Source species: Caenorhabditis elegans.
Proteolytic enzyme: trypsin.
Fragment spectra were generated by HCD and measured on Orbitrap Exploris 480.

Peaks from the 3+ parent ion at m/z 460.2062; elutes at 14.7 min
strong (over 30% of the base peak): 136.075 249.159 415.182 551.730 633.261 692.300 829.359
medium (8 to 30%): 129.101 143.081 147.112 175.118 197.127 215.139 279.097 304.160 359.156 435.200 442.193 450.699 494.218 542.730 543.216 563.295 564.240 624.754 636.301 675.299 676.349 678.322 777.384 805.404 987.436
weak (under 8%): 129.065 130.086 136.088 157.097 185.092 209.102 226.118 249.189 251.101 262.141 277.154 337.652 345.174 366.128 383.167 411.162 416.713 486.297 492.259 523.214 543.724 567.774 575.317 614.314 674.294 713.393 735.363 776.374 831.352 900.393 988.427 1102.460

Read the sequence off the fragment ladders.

Neutral precursor mass: 1377.597 Da, from m/z 460.2062 at charge 3+.

Series: y; read from: C-terminus; start: water plus a proton (19.018):
y1 175.118: +156.100 = R
y2 304.160: +129.042 = E
y3 435.200: +131.040 = M
y4 564.240: +129.040 = E
y5 692.300: +128.060 = Q
y6 829.359: +137.059 = H
y7 900.393: +71.034 = A
y9 1102.460: +202.067 = a gap that fits A + M, or D + S (order open)
Interval from the last y ion to the full peptide (MH+): 276.14 = a gap that fits L/I + Y (order open)

The steps fix [276.14 Da][202.067 Da]AHQEMER, where a mass stands for residues that they leave open.

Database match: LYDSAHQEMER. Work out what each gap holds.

Gap 276.14 -> LY (276.147)
Gap 202.067 -> DS (202.059)
The peptide's calculated mass is 1377.598 Da.

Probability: 99%
Ion assignments: 136.075 is immonium Y, 175.118 is y1, 209.102 is int AH, 249.159 is a2, 251.101 is int YD-CO, 277.154 is b2, 279.097 is int YD, 304.160 is y2, 337.652 is y5-H2O++, 366.128 is int YDS, 411.162 is int DSAH, 415.182 is y6++, 435.200 is y3, 442.193 is y7-NH3++, 450.699 is y7++, 494.218 is y8++, 542.730 is y9-H2O++, 543.216 is y9-NH3++, 551.730 is y9++, 564.240 is y4, 624.754 is y10-NH3++, 633.261 is y10++, 674.294 is y5-H2O, 692.300 is y5, 829.359 is y6, 900.393 is y7, 1102.460 is y9